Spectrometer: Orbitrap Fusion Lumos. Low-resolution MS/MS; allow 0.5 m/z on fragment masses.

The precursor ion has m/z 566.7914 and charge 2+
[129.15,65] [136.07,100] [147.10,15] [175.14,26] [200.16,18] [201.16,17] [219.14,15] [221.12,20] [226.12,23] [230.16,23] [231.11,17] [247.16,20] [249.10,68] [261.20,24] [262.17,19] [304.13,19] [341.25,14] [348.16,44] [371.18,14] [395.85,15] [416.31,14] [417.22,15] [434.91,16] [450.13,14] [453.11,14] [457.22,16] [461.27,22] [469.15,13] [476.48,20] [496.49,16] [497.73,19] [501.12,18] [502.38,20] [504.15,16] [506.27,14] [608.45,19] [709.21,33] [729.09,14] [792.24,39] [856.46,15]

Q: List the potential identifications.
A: IYM[Oxidation]TFLSNK, probability 0.99

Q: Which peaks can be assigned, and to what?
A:
- y1, 147.10
- y2, 261.20
- y3, 348.16
- y4, 461.27
- y5, 608.45
- y6, 709.21
- y7, 856.46
- y1-H2O, 129.15
- a2, 249.10
- immonium Y, 136.07

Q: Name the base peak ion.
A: It is immonium Y at m/z 136.07: the immonium ion of tyrosine.

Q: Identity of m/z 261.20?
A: The ion y2 gives the peak at m/z 261.20; it corresponds to the last 2 residues (NK), charge 1+.

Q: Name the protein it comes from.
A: Regulator of G-protein signaling 10 (Rgs10, P49806), residues 93 to 101.